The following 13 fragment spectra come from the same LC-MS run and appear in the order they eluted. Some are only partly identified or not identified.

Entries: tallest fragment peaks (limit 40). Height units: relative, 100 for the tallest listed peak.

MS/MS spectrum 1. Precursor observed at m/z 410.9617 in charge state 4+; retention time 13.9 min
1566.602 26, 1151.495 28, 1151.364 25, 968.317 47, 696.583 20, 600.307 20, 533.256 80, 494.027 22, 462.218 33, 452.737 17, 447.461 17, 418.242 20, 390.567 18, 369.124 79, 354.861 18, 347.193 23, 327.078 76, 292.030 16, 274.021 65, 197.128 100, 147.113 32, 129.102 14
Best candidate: QIEATHNKSVADAEK
Estimated probability: 90%
Competing matches: none in contention
Cleavages seen: 5 of 14; Observed mass: 1639.818 Da; Residues the ladder does not order: Q1-A4, T5-V10, A13-E14
Ions assigned:
129.102	y1-H2O
147.113	y1
347.193	y3
452.737	b8-H2O²⁺
462.218	y4
533.256	y5
600.307	y11²⁺

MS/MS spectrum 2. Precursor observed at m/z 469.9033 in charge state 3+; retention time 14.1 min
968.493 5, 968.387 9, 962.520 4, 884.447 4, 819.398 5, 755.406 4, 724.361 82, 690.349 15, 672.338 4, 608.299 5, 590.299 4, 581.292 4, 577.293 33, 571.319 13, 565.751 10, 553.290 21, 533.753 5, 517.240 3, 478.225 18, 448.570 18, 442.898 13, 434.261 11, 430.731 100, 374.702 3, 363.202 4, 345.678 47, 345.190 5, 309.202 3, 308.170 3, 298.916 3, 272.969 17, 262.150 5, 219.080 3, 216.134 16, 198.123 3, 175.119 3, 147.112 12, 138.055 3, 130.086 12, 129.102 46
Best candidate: KAM(ox)LETM(ox)HSSIK
Estimated probability: 90%
Competing matches: none in contention
Cleavages seen: 5 of 11; Observed mass: 1406.688 Da; Residues the ladder does not order: K1-E5, S9-I11
Ions assigned:
129.102	y1-H2O
130.086	y1-NH3
147.112	y1
345.678	b6²⁺
434.261	y4
448.570	prec-CH4SO³⁺
565.751	b10-H2O²⁺
571.319	y5
672.338	b6-H2O
690.349	b6
755.406	y7-CH4SO
819.398	y7
884.447	y8-CH4SO

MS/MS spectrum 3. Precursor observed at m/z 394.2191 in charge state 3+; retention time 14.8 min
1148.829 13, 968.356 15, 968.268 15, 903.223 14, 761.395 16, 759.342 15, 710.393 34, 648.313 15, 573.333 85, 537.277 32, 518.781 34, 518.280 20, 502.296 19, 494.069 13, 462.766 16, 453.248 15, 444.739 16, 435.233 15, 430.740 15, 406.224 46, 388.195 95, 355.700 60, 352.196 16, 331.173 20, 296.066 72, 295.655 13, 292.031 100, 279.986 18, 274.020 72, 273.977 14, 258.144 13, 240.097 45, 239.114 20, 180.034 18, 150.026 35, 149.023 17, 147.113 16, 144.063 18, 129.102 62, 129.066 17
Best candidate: QQLTHANLQK
Estimated probability: 99%
Competing matches: none in contention
Cleavages seen: 6 of 9; Observed mass: 1179.635 Da; Residues the ladder does not order: N7-Q9
Ions assigned:
129.102	y1-H2O
147.113	y1
239.114	b2-H2O
240.097	b2-NH3
258.144	y2-NH3
295.655	b5-H2O²⁺
331.173	b6-H2O²⁺
352.196	b3-H2O
355.700	y6²⁺
388.195	b7-H2O²⁺
406.224	y7²⁺
444.739	b8-H2O²⁺
453.248	b4-H2O
462.766	y8²⁺
502.296	y4
518.280	y9-NH3²⁺
573.333	y5
710.393	y6

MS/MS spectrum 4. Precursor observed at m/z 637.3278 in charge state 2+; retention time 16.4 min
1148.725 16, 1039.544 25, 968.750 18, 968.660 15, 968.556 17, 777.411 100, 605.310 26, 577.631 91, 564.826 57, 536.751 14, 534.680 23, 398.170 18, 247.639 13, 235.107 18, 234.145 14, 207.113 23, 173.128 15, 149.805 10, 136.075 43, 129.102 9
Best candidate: YAYVSGSDKVGK
Estimated probability: 90%
Competing matches: none in contention
Cleavages seen: 3 of 11; Observed mass: 1272.641 Da; Residues the ladder does not order: Y1-A2, S5-K12
Ions assigned:
129.102	y1-H2O
136.075	imm Y
207.113	a2
235.107	b2
398.170	b3
777.411	y8
1039.544	y10

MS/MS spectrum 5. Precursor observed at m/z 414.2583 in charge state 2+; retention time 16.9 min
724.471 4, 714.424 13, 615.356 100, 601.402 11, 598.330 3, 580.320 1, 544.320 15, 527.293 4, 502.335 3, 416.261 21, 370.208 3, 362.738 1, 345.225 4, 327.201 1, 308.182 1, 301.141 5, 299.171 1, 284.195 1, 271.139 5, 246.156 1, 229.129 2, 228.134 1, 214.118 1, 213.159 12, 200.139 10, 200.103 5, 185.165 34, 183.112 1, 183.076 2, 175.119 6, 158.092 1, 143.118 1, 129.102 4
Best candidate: LVAQAVAR
Estimated probability: 99%
Competing matches: none in contention
Cleavages seen: 7 of 7; Observed mass: 826.502 Da; Residues the ladder does not order: none
Ions assigned:
158.092	y1-NH3
175.119	y1
185.165	a2
200.103	int AQ
213.159	b2
229.129	y2-NH3
246.156	y2
271.139	int AQA
284.195	b3
299.171	int VAQ
308.182	y6²⁺
345.225	y3
370.208	int VAQA
416.261	y4
527.293	y5-NH3
544.320	y5
598.330	y6-NH3
615.356	y6
714.424	y7

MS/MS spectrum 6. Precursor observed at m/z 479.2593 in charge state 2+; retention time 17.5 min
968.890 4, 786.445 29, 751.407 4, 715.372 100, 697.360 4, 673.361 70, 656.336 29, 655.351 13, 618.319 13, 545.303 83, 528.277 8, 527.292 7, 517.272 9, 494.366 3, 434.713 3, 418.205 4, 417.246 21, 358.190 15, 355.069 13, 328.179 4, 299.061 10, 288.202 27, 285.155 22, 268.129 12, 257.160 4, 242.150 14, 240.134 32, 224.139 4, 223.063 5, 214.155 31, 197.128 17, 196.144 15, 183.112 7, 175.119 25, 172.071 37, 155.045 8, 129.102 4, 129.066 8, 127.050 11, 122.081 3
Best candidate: GNLQQEIR
Estimated probability: 99%
Competing matches: none in contention
Cleavages seen: 6 of 7; Observed mass: 956.504 Da; Residues the ladder does not order: G1-N2
Ions assigned:
155.045	b2-NH3
172.071	b2
175.119	y1
214.155	int LQ-CO
242.150	int LQ
257.160	a3
268.129	b3-NH3
285.155	b3
288.202	y2
328.179	y5-H2O²⁺
417.246	y3
527.292	y4-H2O
528.277	y4-NH3
545.303	y4
655.351	y5-H2O
656.336	y5-NH3
673.361	y5
786.445	y6

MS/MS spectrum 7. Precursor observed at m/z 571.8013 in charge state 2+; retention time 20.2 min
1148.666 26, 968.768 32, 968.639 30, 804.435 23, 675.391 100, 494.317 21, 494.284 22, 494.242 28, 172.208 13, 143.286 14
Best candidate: (pyro)-QVQEPFKQR
Estimated probability: 90%
Competing matches: none in contention
Cleavages seen: 2 of 8; Observed mass: 1141.588 Da; Residues the ladder does not order: Q1-Q3, P5-R9
Ions assigned:
675.391	y5
804.435	y6

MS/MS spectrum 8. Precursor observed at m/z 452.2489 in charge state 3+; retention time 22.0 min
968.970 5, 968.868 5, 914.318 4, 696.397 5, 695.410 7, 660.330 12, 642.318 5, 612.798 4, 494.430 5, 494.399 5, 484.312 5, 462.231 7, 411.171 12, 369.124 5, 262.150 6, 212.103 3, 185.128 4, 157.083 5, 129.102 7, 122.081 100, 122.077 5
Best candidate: KIELPNPTAESR
Estimated probability: 90%
Competing matches: none in contention
Cleavages seen: 4 of 11; Observed mass: 1353.725 Da; Residues the ladder does not order: K1-L4, P5-N6, P7-T8, A9-E10, S11-R12
Ions assigned:
262.150	y2
462.231	y4
484.312	b4
642.318	y6-H2O
660.330	y6
695.410	b6

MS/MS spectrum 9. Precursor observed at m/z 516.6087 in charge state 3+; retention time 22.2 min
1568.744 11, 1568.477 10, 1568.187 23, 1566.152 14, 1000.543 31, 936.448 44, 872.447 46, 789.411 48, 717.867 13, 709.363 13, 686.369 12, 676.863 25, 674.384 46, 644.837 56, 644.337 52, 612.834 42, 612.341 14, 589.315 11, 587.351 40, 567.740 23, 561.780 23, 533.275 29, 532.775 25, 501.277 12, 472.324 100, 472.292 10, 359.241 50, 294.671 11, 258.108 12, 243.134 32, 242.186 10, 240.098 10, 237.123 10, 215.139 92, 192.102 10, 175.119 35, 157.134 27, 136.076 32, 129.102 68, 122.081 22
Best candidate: LEQLKM(ox)DSDLALR
Estimated probability: 99%
Competing matches: none in contention
Cleavages seen: 11 of 12; Observed mass: 1546.804 Da; Residues the ladder does not order: A11-L12
Ions assigned:
175.119	y1
215.139	a2
240.098	int EQ-H2O
242.186	int LK
243.134	b2
258.108	int EQ
359.241	y3
472.324	y4
532.775	y9²⁺
533.275	y9²⁺ M+1
587.351	y5
589.315	y10²⁺
644.337	y11-H2O²⁺
644.837	y11-NH3²⁺
674.384	y6
717.867	y12²⁺
789.411	y7
872.447	y8-CH4SO
936.448	y8
1000.543	y9-CH4SO

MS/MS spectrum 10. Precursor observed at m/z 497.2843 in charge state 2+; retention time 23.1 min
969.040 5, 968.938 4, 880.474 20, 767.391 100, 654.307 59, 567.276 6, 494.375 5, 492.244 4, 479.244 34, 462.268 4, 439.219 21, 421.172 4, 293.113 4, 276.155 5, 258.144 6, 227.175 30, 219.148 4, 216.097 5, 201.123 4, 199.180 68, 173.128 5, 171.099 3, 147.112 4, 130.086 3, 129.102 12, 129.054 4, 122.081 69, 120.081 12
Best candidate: LLISQYEK
Estimated probability: 99%
Competing matches: none in contention
Cleavages seen: 7 of 7; Observed mass: 992.554 Da; Residues the ladder does not order: none
Ions assigned:
129.102	y1-H2O
130.086	y1-NH3
147.112	y1
173.128	int IS-CO
199.180	a2
201.123	int IS
216.097	int SQ
227.175	b2
258.144	y2-H2O
276.155	y2
293.113	int YE
421.172	int QYE
439.219	y3
492.244	int ISQY
567.276	y4
654.307	y5
767.391	y6
880.474	y7

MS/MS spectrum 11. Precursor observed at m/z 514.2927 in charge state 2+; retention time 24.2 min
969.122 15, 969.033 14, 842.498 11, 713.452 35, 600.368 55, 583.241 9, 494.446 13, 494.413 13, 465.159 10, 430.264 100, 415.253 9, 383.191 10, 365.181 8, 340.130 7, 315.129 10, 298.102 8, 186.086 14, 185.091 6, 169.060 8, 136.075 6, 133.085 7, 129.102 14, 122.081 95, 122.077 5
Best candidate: ANELGIPSVK
Estimated probability: 90%
Competing matches: none in contention
Cleavages seen: 4 of 9; Observed mass: 1026.571 Da; Residues the ladder does not order: A1-N2, G5-I6, P7-K10
Ions assigned:
129.102	y1-H2O
169.060	b2-NH3
185.091	int PS
186.086	b2
298.102	b3-NH3
315.129	b3
430.264	y4
600.368	y6
713.452	y7
842.498	y8

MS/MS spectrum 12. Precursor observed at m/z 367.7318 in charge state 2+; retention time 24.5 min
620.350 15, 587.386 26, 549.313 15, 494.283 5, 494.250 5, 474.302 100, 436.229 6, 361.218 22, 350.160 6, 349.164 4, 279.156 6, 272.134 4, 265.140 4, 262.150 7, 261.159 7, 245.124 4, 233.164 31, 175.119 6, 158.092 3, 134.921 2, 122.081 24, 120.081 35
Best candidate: FIAAGKK
Estimated probability: 70%
Competing matches: other (30%)
Observed mass: 733.449 Da
Ions assigned:
120.081	imm F
233.164	a2
261.159	b2
474.302	y5
587.386	y6

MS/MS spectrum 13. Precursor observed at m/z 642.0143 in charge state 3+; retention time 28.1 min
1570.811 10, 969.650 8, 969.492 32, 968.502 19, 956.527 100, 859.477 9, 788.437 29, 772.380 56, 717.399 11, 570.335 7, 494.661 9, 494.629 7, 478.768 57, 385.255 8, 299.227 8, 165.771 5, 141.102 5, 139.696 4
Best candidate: SGEKAGELPVPAAFNAPIR
Estimated probability: 90%
Competing matches: none in contention
Cleavages seen: 7 of 18; Observed mass: 1923.021 Da; Residues the ladder does not order: S1-L8, P9-V10, N15-A16, P17-R19
Ions assigned:
385.255	y3
478.768	y9²⁺
570.335	y5
717.399	y6
772.380	b8
788.437	y7
859.477	y8
956.527	y9
968.502	b10

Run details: The sample material stems from Spironucleus salmonicida. The study looks at the endocytic system of Giardia lamblia and related metamonads, including clathrin heavy chain (CHC) and light chain across lineages. For Spironucleus salmonicida, HA-tagged CHC interactors were identified by native (non-cross-linked) co-immunoprecipitation, with co-IPs from non-transgenic wild-type parasites as controls. Native anti-HA co-immunoprecipitation from wild-type and HA-CHC transgenic S. salmonicida trophozoites without cross-linking; SDS-PAGE, Instant blue staining, in-gel trypsin digestion; label-free LC-MS/MS on Orbitrap Fusion Lumos; Scaffold spectral-count filtering. Recorded for this sample: extract: native anti-HA co-immunoprecipitation eluate. The protein sample was treated with trypsin for digestion. Measured on Orbitrap Fusion Lumos.